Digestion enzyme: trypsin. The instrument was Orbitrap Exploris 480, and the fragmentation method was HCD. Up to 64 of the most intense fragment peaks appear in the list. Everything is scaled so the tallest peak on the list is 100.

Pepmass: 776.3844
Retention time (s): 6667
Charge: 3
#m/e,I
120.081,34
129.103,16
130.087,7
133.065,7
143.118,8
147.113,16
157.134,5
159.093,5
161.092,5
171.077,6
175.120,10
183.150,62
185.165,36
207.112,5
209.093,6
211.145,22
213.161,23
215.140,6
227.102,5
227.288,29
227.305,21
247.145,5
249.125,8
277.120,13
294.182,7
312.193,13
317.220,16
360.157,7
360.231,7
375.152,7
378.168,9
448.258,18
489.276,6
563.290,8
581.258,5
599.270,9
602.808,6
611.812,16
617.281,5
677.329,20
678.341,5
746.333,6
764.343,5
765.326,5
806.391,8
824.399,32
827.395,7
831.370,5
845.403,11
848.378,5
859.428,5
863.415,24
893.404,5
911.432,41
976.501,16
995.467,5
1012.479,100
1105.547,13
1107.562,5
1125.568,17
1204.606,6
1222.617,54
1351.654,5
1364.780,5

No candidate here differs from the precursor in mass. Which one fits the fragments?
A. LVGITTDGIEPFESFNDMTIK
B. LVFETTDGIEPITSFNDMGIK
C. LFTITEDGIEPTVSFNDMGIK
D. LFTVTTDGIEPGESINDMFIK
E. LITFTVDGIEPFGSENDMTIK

B, namely LVFETTDGIEPITSFNDMGIK.

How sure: 99%
Fragment ions: 147.113 = y1+, 317.220 = y3+, 448.258 = y4+, 563.290 = y5+, 677.329 = y6+, 824.399 = y7+, 911.432 = y8+, 1012.479 = y9+, 1125.568 = y10+, 1222.617 = y11+, 611.812 = y11++, 1351.654 = y12+, 213.161 = b2+, 360.231 = b3+, 489.276 = b4+, 806.391 = b7+, 863.415 = b8+, 976.501 = b9+, 1105.547 = b10+, 129.103 = y1-H2O+, 130.087 = y1-NH3+, 1107.562 = y10-H2O+, 1204.606 = y11-H2O+, 602.808 = y11-H2O++, 845.403 = b8-H2O+, 185.165 = a2+, 183.150 = internal PI-CO, 209.093 = internal EP-H2O, 211.145 = internal PI, 215.140 = internal IT, 227.102 = internal EP, 247.145 = internal VF, 249.125 = internal FE-CO, 277.120 = internal FE, 294.182 = internal PIT-H2O, 312.193 = internal PIT, 360.157 = internal FET-H2O, 375.152 = internal TTDG, 378.168 = internal FET, 120.081 = immonium F